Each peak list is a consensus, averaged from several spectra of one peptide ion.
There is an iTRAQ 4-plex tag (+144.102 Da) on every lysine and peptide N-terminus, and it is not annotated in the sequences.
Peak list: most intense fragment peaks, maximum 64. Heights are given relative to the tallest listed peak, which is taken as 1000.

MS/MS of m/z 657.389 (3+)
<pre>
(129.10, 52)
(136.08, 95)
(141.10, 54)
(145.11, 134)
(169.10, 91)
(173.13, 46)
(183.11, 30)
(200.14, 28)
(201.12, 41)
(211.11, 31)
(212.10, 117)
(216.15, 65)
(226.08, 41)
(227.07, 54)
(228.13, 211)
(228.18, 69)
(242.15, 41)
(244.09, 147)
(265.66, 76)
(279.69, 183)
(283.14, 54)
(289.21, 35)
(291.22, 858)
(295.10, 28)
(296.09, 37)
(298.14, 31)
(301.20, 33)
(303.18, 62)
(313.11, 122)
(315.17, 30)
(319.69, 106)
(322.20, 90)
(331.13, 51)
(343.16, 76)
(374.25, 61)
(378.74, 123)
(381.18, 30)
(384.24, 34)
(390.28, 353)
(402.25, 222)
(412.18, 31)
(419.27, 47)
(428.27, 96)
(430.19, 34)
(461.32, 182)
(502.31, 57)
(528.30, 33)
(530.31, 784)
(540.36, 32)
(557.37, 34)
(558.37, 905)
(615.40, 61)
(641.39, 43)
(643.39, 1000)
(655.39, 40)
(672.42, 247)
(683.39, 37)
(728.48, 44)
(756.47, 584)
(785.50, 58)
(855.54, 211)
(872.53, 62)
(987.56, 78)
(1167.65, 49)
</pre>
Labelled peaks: 291.22 is y1 | 390.28 is y2 | 461.32 is y3 | 558.37 is y4 | 279.69 is y4 2+ | 672.42 is y5 | 785.50 is y6 | 872.53 is y7 | 987.56 is y8 | 216.15 is b1 | 303.18 is b2 | 402.25 is b3 | 530.31 is b4 | 643.39 is b5 | 756.47 is b6 | 855.54 is b7 | 540.36 is y4-H2O | 655.39 is y5-NH3 | 384.24 is b3-H2O | 1167.65 is b10-H2O | 374.25 is a3 | 502.31 is a4 | 615.40 is a5 | 728.48 is a6 | 141.10 is internal-PA-CO | 169.10 is internal-PA | 173.13 is internal-SL-CO | 183.11 is internal-SL-H2O | 200.14 is internal-VQ-CO | 201.12 is internal-SL | 212.10 is internal-NP | 228.13 is internal-VQ | 242.15 is internal-QL | 244.09 is internal-QD | 283.14 is internal-NPA | 313.11 is internal-QDS-H2O | 315.17 is internal-SVQ | 331.13 is internal-QDS | 343.16 is internal-VQD | 430.19 is internal-VQDS | 145.11 is cleaved tag
Assignment: ASVQLLVQDSLNPAVK
Assignment confidence: 99%
Elemental formula: C82[13C]6H152N22[15N]2O26; Calculated monoisotopic mass: 1969.1452 Da; Share of listed intensity explained: 86%; Cleavages seen: 15 of 15; Order taken from the database: none

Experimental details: The origin of the sample is Plasmodium falciparum. Fragmentation type: HCD.